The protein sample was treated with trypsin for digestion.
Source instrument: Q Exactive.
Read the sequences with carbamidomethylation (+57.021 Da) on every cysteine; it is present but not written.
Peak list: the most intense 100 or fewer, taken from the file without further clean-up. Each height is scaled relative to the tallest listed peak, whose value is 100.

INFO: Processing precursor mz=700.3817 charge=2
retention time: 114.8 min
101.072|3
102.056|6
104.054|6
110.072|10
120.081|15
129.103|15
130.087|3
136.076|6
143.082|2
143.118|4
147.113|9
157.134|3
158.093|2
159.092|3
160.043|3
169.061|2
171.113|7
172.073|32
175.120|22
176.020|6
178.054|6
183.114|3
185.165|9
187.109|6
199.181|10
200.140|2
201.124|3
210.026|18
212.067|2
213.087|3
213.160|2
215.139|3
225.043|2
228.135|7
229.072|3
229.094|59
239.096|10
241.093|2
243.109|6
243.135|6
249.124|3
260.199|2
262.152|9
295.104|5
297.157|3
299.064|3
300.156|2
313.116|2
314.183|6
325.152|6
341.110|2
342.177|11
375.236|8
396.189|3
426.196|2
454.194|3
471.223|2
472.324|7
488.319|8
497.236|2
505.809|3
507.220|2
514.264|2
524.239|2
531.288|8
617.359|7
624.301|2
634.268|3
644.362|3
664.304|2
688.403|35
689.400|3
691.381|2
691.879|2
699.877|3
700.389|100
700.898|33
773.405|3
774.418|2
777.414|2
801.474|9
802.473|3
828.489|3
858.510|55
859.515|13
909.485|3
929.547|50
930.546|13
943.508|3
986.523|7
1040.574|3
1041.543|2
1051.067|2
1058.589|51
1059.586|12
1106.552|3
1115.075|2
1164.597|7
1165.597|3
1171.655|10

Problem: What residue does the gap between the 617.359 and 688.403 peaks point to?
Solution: gap=71.044; residue=alanine (A); residue mass=71.037

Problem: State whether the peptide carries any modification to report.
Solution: No modification to report.

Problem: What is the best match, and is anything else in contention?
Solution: {"NGGLEAGIAELISR": 0.99}

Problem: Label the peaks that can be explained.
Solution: 229.09 b3; 858.51 y8; 1058.59 y10; 929.55 y9; 688.40 y6; 172.07 b2; 175.12 y1; 859.52 y8 isotope; 930.55 y9 isotope; 1059.59 y10 isotope; 342.18 b4; 262.15 y2; 488.32 y4; 375.24 y3; 228.14 int. GGL; 617.36 y5; 171.11 int. GL; 314.18 a4; 102.06 Imm-E; 325.15 b4-NH3; 243.14 int. LE; 143.12 int. GL-CO; 689.40 y6 isotope; 1040.57 y10-H2O; 201.12 int. IS; 183.11 int. IS-H2O; 454.19 b5-NH3; 215.14 int. LE-CO; 471.22 b5; 158.09 y1-NH3; 300.16 int. GLE; 691.38 precursor-H2O++; 212.07 b3-NH3; 691.88 precursor-H2O++ isotope

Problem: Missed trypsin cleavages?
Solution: No missed cleavages.

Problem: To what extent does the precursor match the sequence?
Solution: Theoretical m/z = 700.3806, thus error = +1.5 ppm.

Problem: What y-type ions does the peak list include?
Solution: y1, y2, y3, y4, y5, y6, y8, y9 and y10.

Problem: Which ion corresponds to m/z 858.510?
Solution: Assignment for m/z 858.510: y8, i.e. the last 8 residues (GIAELISR), charge 1+.